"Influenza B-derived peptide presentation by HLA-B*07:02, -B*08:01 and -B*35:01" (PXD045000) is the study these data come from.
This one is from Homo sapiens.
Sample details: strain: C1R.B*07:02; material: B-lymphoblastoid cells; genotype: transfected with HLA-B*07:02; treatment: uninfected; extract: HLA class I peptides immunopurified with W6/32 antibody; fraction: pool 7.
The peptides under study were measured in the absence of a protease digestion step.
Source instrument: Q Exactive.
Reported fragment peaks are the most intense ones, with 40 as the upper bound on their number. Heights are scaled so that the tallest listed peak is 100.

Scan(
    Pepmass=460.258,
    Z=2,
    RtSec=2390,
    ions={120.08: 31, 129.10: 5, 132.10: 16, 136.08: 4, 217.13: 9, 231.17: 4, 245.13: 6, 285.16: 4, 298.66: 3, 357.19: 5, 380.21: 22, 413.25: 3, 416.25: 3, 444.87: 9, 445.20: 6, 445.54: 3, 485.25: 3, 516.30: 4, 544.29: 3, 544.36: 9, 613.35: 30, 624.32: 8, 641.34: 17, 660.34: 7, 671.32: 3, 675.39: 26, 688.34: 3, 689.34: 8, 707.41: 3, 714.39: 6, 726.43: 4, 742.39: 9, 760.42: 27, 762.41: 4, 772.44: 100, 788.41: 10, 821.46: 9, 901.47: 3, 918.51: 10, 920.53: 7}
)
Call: FPMKQGVL, probability 99%
Matched intensity: 54% | Cleavages seen: 5 of 7 | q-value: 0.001
Explained peaks: 132.10 is y1; 217.13 is a2; 231.17 is y2; 245.13 is b2; 285.16 is internal QGV; 357.19 is internal PMK; 413.25 is internal KQGV; 416.25 is y4; 485.25 is internal PMKQ; 641.34 is internal PMKQGV; 675.39 is y6; 689.34 is b6; 760.42 is a7; 772.44 is y7; 788.41 is b7